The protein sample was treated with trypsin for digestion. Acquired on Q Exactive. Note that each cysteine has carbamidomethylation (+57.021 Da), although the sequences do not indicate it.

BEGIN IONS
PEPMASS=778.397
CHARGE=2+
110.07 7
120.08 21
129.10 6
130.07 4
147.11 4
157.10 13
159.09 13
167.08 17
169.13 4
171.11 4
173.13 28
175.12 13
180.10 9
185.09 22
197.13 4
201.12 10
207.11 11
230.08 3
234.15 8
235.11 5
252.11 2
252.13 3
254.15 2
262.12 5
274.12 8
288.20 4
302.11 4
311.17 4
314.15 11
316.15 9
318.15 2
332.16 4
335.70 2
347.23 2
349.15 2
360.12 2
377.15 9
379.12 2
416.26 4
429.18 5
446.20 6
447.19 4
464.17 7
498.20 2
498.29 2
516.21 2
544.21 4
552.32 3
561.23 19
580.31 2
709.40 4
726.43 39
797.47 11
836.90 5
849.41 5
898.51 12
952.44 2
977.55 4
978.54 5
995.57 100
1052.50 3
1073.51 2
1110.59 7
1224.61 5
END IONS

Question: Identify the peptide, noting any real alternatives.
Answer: PSFNDPTAPNVQLR [99%]

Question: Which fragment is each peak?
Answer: 175.12: y1; 288.20: y2; 416.26: y3; 726.43: y6; 797.47: y7; 898.51: y8; 995.57: y9; 498.29: y9 2+; 1110.59: y10; 185.09: b2; 332.16: b3; 446.20: b4; 561.23: b5; 709.40: y6-NH3; 977.55: y9-H2O; 978.54: y9-NH3; 167.08: b2-H2O; 314.15: b3-H2O; 429.18: b4-NH3; 544.21: b5-NH3; 157.10: a2; 207.11: int. SF-CO; 230.08: int. ND; 235.11: int. SF; 262.12: int. FN; 311.17: int. PNV; 349.15: int. SFN; 377.15: int. FND; 464.17: int. SFND; 552.32: int. PNVQL; 580.31: int. PTAPNV; 120.08: imm F